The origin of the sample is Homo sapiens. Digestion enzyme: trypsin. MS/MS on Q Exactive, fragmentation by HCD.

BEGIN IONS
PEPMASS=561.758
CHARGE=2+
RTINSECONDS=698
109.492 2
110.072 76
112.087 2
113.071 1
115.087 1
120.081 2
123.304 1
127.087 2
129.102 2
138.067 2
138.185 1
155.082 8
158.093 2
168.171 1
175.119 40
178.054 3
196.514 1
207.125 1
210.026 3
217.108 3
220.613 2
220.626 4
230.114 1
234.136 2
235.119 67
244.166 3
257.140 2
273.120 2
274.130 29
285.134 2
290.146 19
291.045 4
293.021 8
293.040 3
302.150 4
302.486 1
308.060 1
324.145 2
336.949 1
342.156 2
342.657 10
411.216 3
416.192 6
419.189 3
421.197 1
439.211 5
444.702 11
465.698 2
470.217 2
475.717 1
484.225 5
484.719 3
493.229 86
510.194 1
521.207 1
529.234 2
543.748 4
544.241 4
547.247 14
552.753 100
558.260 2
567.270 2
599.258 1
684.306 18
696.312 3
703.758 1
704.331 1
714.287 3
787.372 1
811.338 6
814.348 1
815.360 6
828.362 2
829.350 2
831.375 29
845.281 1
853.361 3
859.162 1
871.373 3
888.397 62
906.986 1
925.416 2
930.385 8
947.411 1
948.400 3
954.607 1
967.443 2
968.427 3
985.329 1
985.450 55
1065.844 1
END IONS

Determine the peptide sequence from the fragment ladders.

Precursor m/z 561.758, charge 2+, neutral mass 1121.501 Da.

Reading the y ions from the C-terminus, with water plus a proton (19.018) as the start:
y1 175.119: +156.101 = R
y2 290.146: +115.027 = D
y3 419.189: +129.043 = E
y4 547.247: +128.058 = Q
y5 684.306: +137.059 = H
y6 831.375: +147.069 = F
y7 888.397: +57.022 = G
y8 985.450: +97.053 = P
Between the last y ion and the whole peptide (MH+): 137.06 = H

The b-ion series, read from the N-terminus, with a start of 1.007 (one proton):
b2 235.119: +234.112 = a gap that could be A + Y, or F + S, or H + P
b4 439.211: +204.092 = a gap that could be F + G
b6 704.331: +265.120 = a gap that could be H + Q
b8 948.400: +244.069 = a gap that could be D + E, or M(+15.99) + P
The last b ion falls 156.10 short of MH+ minus water, which corresponds to R

matched_peptide = HPGFHQEDR; calculated_mass = 1121.500 Da.

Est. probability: 0.99
Peak annotations:
mz,ion
110.072,imm H
112.087,imm R-17
120.081,imm F
127.087,PG-28 internal
155.082,PG internal
158.093,y1-17
175.119,y1
207.125,a2
217.108,b2-18
235.119,b2
257.140,FH-28 internal
273.120,y2-17
274.130,y4^2+
285.134,FH internal
290.146,y2
302.150,PGF internal
342.156,GFH internal
342.657,y5^2+
411.216,a4
416.192,y6^2+
419.189,y3
421.197,b4-18
439.211,b4
444.702,y7^2+
465.698,b8-18^2+
470.217,GFHQ internal
484.225,y8-18^2+
484.719,y8-17^2+
493.229,y8^2+
510.194,HQED internal
529.234,y4-18
547.247,y4
552.753,p-18^2+
558.260,b5-18
567.270,PGFHQ internal
684.306,y5
696.312,PGFHQE internal
704.331,b6
814.348,y6-17
815.360,b7-18
831.375,y6
871.373,y7-17
888.397,y7
930.385,b8-18
948.400,b8
967.443,y8-18
968.427,y8-17
985.450,y8